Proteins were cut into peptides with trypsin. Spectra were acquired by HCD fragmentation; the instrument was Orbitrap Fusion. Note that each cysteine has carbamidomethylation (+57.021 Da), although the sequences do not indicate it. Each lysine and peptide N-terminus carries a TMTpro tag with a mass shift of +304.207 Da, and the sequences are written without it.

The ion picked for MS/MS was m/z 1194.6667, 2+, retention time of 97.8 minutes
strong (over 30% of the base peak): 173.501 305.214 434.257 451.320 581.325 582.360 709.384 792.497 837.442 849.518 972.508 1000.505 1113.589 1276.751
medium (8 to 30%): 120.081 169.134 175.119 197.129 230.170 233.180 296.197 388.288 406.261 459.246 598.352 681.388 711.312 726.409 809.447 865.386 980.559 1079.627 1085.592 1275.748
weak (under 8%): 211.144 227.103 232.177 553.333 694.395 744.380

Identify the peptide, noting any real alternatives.
EFQQYLPVVMGPLMK
How sure: very high

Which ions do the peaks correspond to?
y1 (451.320), y2 (582.360), y4 (792.497), y5 (849.518), y6 (980.559), y7 (1079.627), y9 (1275.748), b1 (434.257), b2 (581.325), b3 (709.384), b4 (837.442), b5 (1000.505), b6 (1113.589), a1 (406.261), a2 (553.333), a3 (681.388), a4 (809.447), a5 (972.508), a6 (1085.592), int. PV-CO (169.134), int. PV (197.129), int. LP (211.144), int. PVV (296.197), F immonium (120.081), tag ion (305.214), y9 isotope (1276.751)